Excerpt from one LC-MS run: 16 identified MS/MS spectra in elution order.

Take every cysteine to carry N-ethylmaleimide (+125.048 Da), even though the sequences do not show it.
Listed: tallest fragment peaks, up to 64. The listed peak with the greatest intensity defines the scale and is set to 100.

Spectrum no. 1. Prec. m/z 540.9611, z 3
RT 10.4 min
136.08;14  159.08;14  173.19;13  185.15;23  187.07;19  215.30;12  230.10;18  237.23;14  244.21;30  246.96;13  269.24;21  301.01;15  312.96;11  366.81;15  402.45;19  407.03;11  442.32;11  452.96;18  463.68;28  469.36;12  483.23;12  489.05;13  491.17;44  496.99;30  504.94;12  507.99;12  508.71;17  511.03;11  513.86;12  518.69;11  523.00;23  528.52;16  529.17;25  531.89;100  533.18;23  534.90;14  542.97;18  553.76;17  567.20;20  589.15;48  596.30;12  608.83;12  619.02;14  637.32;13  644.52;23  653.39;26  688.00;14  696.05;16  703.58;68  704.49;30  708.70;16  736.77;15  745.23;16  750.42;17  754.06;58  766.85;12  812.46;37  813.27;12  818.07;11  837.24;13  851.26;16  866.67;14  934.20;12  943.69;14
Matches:
1) ITTQASTSVIHTHPK: 0.95
Modifications: none; Theoretical neutral mass: 1619.8631 Da; Matched intensity: 21%
Fragment matches: y2 244.21, y10++ 553.76, y11++ 589.15, y12++ 653.39, y14++ 754.06, b2 215.30, a2 187.07, y13++ or b7 703.58

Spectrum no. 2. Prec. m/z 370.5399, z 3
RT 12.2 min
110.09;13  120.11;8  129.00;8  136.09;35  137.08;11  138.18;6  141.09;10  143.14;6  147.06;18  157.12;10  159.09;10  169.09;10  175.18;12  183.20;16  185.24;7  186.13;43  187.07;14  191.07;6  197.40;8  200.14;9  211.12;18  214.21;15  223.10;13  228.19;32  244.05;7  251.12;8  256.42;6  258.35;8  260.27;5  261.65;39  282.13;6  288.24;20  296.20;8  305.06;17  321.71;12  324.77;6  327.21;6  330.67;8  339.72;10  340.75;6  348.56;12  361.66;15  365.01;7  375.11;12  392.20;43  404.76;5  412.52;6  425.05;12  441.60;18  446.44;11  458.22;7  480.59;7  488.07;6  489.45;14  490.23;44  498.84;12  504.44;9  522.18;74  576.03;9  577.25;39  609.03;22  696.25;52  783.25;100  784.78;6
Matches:
1) LNVSSSPHIR: 0.99
Modifications: none; Theoretical neutral mass: 1108.5989 Da; Matched intensity: 46%
Fragment matches: y1 175.18, y2 288.24, y3 425.05, y4 522.18, y5++ 305.06, y6 696.25, y6++ 348.56, y7 783.25, y7++ 392.20, y8++ 441.60, y9++ 498.84, b2 228.19, b3 327.21, b5++ 251.12, y5-H2O++ 296.20, a2 200.14, y4++ or y7+++ 261.65, imm. H 110.09

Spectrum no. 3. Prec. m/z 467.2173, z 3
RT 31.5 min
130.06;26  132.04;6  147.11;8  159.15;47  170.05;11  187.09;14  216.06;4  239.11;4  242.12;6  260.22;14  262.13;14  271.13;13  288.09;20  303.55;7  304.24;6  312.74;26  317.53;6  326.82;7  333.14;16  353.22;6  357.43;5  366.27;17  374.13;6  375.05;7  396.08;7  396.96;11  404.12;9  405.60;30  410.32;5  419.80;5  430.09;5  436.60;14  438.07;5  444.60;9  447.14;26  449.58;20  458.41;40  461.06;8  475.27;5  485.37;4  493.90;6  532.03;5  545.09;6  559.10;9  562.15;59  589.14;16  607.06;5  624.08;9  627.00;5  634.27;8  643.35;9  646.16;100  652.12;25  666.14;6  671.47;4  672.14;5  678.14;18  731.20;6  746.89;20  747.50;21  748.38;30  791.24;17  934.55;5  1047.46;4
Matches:
1) GGTHLWWDNADK: 0.99
Modifications: none; Theoretical neutral mass: 1398.6317 Da; Matched intensity: 30%
Fragment matches: y1 147.11, y2 262.13, y3 333.14, y4 447.14, y5 562.15, y6 748.38, y8 1047.46, y10++ 643.35, b3 216.06, b4 353.22, b6++ 326.82, b7++ 419.80, y1-NH3 130.06, b6-H2O or y10-H2O++ 634.27, imm. W 159.15

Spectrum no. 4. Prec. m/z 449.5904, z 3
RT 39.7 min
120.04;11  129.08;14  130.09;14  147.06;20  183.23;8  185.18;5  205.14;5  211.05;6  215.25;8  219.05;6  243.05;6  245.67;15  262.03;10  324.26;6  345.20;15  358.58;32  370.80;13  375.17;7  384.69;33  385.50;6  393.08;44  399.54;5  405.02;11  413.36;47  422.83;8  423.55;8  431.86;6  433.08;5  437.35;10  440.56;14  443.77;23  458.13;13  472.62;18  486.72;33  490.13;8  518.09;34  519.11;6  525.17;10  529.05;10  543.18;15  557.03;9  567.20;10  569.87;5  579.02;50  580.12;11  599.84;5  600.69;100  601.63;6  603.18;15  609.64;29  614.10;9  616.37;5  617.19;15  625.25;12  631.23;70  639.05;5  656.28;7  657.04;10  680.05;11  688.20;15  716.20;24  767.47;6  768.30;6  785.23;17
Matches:
1) TRFIIHGFIDK: 0.99
Modifications: none; Theoretical neutral mass: 1345.7507 Da; Matched intensity: 54%
Fragment matches: y1 147.06, y2 262.03, y3 375.17, y5 579.02, y6 716.20, y6++ 358.58, b3 405.02, b4 518.09, b5 631.23, b6++ 384.69, b7++ 413.36, b8++ 486.72, b9++ 543.18, b10++ 600.69, a4 490.13, prec-H2O+++ 443.77, imm. F 120.04, b4 M+1 519.11, y5 M+1 580.12

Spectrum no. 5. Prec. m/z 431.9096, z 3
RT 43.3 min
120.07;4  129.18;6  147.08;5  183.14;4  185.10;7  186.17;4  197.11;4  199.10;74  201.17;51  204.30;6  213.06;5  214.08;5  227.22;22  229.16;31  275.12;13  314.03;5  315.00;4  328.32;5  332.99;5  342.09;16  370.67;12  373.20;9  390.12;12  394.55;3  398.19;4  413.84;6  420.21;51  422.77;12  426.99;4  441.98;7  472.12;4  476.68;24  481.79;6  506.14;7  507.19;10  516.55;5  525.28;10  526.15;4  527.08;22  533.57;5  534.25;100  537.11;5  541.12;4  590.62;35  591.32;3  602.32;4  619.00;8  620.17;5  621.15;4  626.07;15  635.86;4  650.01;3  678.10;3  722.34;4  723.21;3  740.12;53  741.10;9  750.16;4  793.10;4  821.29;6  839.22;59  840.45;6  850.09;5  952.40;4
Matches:
1) LLDIVNVHDAGK: 0.99
Modifications: none; Theoretical neutral mass: 1292.7089 Da; Matched intensity: 64%
Fragment matches: y1 147.08, y3 275.12, y4 390.12, y5 527.08, y6 626.07, y7 740.12, y7++ 370.67, y8 839.22, y8++ 420.21, y9 952.40, y9++ 476.68, y10++ 534.25, y11++ 590.62, b2 227.22, b3 342.09, y10-H2O++ 525.28, a2 199.10, y7 M+1 741.10

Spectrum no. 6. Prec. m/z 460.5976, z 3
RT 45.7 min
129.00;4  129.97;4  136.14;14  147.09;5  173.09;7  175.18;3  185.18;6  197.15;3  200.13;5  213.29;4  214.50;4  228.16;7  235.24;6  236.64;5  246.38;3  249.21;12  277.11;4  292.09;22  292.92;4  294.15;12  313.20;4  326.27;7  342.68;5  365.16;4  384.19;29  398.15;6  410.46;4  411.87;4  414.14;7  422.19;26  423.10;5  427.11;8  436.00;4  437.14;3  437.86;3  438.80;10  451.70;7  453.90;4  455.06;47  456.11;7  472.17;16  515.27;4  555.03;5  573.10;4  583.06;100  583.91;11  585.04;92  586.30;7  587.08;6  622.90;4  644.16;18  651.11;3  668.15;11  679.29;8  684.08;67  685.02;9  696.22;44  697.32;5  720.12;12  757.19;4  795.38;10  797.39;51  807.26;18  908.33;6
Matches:
1) RGVAAQIVYGAFK: 0.99
Modifications: none; Theoretical neutral mass: 1378.7721 Da; Matched intensity: 67%
Fragment matches: y1 147.09, y2 294.15, y3 365.16, y4 422.19, y5 585.04, y6 684.08, y6++ 342.68, y7 797.39, b3 313.20, b4 384.19, b5 455.06, b6 583.06, b6++ 292.09, b7 696.22, b8 795.38, b8++ 398.15, imm. Y 136.14, y4 M+1 423.10, b5 M+1 456.11, y6 M+1 685.02, b7 M+1 697.32

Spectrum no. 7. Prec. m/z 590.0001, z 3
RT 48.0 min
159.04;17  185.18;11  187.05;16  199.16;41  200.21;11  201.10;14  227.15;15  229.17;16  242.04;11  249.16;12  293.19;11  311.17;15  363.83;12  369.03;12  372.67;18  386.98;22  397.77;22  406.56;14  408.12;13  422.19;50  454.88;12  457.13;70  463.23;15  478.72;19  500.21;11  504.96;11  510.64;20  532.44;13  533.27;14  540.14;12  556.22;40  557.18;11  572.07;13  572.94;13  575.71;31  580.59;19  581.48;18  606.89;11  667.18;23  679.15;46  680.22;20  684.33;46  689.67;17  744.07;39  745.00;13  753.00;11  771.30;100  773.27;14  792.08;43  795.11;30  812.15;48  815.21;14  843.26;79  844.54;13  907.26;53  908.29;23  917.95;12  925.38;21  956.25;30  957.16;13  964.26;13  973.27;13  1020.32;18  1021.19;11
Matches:
1) GFARPSQVLQQVPAAAK: 0.90
Modifications: none; Theoretical neutral mass: 1766.9792 Da; Matched intensity: 39%
Fragment matches: y5 457.13, y5++ 229.17, y6 556.22, y7 684.33, y8 812.15, y8++ 406.56, y9 925.38, y9++ 463.23, b7 744.07, b7++ 372.67, b8 843.26, b8++ 422.19, b9 956.25, b9++ 478.72, b11++ 606.89, y7-NH3 667.18, y6 M+1 557.18, b7 M+1 745.00, b9 M+1 957.16

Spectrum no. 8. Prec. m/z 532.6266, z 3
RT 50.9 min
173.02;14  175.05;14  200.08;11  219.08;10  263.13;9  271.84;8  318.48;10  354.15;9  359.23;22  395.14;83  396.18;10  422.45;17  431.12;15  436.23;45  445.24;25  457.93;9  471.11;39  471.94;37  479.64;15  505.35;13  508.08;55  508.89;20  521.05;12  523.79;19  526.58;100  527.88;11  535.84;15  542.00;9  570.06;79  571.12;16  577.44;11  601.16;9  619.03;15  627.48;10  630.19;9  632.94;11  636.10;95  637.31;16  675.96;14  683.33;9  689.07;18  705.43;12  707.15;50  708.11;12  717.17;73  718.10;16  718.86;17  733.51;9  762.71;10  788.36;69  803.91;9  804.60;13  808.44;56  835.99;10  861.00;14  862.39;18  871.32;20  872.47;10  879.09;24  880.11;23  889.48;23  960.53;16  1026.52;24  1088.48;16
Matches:
1) RLNSVFATAQLGYR: 0.99
Modifications: none; Theoretical neutral mass: 1594.8580 Da; Matched intensity: 66%
Fragment matches: y1 175.05, y3 395.14, y4 508.08, y5 636.10, y6 707.15, y6++ 354.15, y7 808.44, y9 1026.52, b4 471.11, b5 570.06, b6 717.17, b6++ 359.23, b7 788.36, b8 889.48, b8++ 445.24, b9 960.53, b10 1088.48, b11++ 601.16, b8-H2O++ 436.23, b10-H2O++ 535.84, prec-H2O+++ 526.58, y3 M+1 396.18, y4 M+1 508.89, b5 M+1 571.12, y6 M+1 708.11, b6 M+1 718.10

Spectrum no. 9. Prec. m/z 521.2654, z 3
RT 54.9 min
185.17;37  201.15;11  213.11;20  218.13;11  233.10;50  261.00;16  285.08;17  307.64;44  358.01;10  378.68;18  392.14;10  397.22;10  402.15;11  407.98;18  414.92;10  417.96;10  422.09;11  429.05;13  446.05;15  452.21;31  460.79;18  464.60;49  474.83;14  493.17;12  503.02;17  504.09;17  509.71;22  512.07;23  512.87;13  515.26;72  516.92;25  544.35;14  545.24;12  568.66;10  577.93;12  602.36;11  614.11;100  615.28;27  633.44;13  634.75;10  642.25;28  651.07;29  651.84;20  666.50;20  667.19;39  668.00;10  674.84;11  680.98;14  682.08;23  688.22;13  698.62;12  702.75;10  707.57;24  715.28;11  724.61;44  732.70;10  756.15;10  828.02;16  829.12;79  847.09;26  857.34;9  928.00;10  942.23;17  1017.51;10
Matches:
1) FIFHMGNTPAVEAK: 0.99
Modifications: none; Theoretical neutral mass: 1560.7759 Da; Matched intensity: 35%
Fragment matches: y4 446.05, y6 614.11, y6++ 307.64, y7++ 358.01, y8 829.12, y12++ 651.07, y13++ 707.57, b2 261.00, b3 407.98, b7 847.09, y8++ or b7-H2O++ 414.92, prec-H2O+++ 515.26, y6 M+1 615.28

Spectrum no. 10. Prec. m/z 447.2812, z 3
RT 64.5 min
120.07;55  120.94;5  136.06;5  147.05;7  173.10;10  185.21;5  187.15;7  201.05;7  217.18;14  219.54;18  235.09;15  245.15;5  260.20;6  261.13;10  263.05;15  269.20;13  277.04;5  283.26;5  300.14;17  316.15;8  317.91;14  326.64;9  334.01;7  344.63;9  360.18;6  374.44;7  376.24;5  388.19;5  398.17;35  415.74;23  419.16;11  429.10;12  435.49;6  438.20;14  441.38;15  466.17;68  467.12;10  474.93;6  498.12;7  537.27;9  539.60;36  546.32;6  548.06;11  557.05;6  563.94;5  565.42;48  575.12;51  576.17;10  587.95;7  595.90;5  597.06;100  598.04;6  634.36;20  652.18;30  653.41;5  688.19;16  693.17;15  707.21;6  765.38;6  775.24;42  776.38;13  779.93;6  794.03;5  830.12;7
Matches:
1) LRPVVSIESVIK: 0.99
Modifications: none; Theoretical neutral mass: 1338.8235 Da; Matched intensity: 42%
Fragment matches: y1 147.05, y5 575.12, y6 688.19, y6++ 344.63, y7 775.24, y7++ 388.19, b4 466.17, b6 652.18, b6++ 326.64, b7 765.38, b11++ 597.06, y5-H2O 557.05, y8++ or a4 438.20, prec-H2O+++ 441.38, b4 M+1 467.12, y5 M+1 576.17, y7 M+1 776.38

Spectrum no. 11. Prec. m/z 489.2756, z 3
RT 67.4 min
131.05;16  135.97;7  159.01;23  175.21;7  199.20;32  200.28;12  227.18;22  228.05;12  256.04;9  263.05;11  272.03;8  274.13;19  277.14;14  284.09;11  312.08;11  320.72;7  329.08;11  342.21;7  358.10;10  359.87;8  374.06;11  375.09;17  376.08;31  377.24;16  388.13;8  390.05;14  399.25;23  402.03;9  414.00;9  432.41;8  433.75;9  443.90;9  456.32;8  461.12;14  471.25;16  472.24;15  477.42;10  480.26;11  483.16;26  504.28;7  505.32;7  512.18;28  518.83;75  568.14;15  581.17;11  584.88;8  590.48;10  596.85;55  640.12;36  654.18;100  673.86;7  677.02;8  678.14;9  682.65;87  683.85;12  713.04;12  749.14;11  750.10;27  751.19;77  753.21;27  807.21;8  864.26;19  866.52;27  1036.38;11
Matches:
1) TGDGVGILLQISHR: 0.99
Modifications: none; Theoretical neutral mass: 1464.8049 Da; Matched intensity: 48%
Fragment matches: y1 175.21, y2 312.08, y3 399.25, y4 512.18, y5 640.12, y5++ 320.72, y6 753.21, y7 866.52, y7++ 433.75, y9 1036.38, y9++ 518.83, y11++ 596.85, y12++ 654.18, y13++ 682.65, b2 159.01, b3 274.13, b9++ 414.00, y13-H2O++ 673.86, b3-H2O 256.04, a2 131.05

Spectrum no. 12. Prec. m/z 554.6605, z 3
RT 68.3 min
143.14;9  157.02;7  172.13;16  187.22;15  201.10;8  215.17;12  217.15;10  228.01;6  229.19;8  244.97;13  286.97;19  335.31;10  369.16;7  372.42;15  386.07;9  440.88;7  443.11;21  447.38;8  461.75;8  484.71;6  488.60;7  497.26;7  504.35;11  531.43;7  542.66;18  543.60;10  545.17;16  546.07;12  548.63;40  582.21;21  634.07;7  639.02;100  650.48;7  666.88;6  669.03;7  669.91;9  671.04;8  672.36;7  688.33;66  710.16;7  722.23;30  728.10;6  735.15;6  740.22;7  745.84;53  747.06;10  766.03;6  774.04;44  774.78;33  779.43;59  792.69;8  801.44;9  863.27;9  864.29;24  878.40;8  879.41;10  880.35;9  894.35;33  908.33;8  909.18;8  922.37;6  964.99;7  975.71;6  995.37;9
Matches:
1) NGDVIRPGLALIAPGAK: 0.99
Modifications: none; Theoretical neutral mass: 1660.9624 Da; Matched intensity: 45%
Fragment matches: y4 372.42, y5 443.11, y7++ 335.31, y11++ 504.35, y12++ 582.21, y13++ 639.02, y14++ 688.33, y15++ 745.84, y16++ 774.78, b2 172.13, b3 286.97, b4 386.07, b9 922.37, b9++ 461.75, b10++ 497.26, y2-NH3 201.10, b4-NH3 369.16, prec-H2O+++ 548.63

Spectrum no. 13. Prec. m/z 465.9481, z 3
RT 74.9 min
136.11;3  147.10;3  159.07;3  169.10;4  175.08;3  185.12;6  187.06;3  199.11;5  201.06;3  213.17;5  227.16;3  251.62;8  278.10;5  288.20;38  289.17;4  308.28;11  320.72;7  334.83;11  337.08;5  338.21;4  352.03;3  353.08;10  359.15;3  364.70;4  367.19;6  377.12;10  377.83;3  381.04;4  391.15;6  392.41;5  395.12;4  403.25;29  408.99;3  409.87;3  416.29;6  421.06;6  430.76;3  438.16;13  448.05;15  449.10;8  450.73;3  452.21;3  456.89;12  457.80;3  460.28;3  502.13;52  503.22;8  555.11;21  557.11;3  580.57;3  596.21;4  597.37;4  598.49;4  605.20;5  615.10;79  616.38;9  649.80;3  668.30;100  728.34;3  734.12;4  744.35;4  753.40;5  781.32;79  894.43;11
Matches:
1) SVRPDLIIVDIR: 0.99
Modifications: none; Theoretical neutral mass: 1394.8245 Da; Matched intensity: 68%
Fragment matches: y1 175.08, y2 288.20, y3 403.25, y4 502.13, y5 615.10, y5++ 308.28, y6 728.34, y6++ 364.70, b2 187.06, b5 555.11, b6 668.30, b6++ 334.83, b7 781.32, b7++ 391.15, b8 894.43, b8++ 448.05, a2 159.07, y4 M+1 503.22

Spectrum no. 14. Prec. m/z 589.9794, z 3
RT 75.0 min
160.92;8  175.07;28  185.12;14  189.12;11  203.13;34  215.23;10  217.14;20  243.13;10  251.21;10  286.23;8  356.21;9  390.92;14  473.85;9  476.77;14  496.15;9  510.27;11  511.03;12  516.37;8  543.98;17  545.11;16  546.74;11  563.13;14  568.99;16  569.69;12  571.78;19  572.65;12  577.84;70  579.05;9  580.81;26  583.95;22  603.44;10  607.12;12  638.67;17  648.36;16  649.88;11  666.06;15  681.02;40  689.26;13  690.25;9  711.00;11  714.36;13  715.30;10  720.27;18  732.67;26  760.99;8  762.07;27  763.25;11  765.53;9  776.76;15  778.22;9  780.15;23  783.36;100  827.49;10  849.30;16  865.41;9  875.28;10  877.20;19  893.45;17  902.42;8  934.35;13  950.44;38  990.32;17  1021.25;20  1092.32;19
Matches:
1) TTTSTALAAGLVSFYHK: 0.99
Modifications: none; Theoretical neutral mass: 1766.9203 Da; Matched intensity: 40%
Fragment matches: y5 681.02, y6 780.15, y7 893.45, y8 950.44, y9 1021.25, y9++ 511.03, y10 1092.32, y10++ 546.74, y11++ 603.44, y12++ 638.67, y13++ 689.26, y14++ 732.67, y15++ 783.36, b2 203.13, b4 390.92, b6 563.13, b10 or y7-H2O 875.28, prec-H2O+++ 583.95

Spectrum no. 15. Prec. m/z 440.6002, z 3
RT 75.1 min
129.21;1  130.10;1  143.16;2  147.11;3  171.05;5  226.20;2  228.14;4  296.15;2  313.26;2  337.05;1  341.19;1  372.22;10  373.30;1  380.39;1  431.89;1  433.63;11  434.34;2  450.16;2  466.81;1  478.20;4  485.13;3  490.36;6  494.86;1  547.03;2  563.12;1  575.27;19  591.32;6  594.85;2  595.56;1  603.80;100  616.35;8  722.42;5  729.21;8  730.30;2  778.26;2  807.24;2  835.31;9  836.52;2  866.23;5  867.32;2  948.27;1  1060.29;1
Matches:
1) LGGLLHIMLPQK: 0.99
Modifications: none; Theoretical neutral mass: 1318.7795 Da; Matched intensity: 83%
Fragment matches: y1 147.11, y3 372.22, y4 485.13, y5 616.35, y6 729.21, y7 866.23, y7++ 433.63, y8++ 490.36, y10++ 575.27, y11++ 603.80, b2 171.05, b3 228.14, b6 591.32, b8 835.31, y3 M+1 373.30, y6 M+1 730.30, y7 M+1 867.32

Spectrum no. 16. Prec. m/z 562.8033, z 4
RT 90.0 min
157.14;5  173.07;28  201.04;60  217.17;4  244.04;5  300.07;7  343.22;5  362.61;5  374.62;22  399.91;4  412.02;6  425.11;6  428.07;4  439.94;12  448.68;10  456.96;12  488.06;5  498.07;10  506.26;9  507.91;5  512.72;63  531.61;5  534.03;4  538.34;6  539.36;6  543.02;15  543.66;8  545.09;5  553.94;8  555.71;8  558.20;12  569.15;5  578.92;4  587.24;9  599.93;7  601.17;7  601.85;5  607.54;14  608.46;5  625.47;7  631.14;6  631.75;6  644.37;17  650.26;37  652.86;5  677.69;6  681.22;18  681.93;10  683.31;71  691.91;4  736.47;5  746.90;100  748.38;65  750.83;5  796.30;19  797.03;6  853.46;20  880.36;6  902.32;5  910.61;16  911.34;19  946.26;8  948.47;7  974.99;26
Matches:
1) AEVGADNVMYIHTVPILHLR: 0.99
Modifications: none; Theoretical neutral mass: 2247.1834 Da; Matched intensity: 57%
Fragment matches: y3 425.11, y4 538.34, y6 748.38, y6++ 374.62, y8 948.47, y10++ 599.93, y11++ 681.22, y12++ 746.90, y13++ 796.30, y14++ 853.46, y15++ 911.34, y17++ 974.99, y18+++ 683.31, b2 201.04, b3 300.07, b5 428.07, b6 543.02, b14++ 750.83, a2 173.07, prec-H2O++++ 558.20

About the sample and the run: Cleavage enzyme: trypsin. Run on Orbitrap Fusion Lumos, fragmented with HCD. The fragment scans are low resolution (about ±0.5 m/z).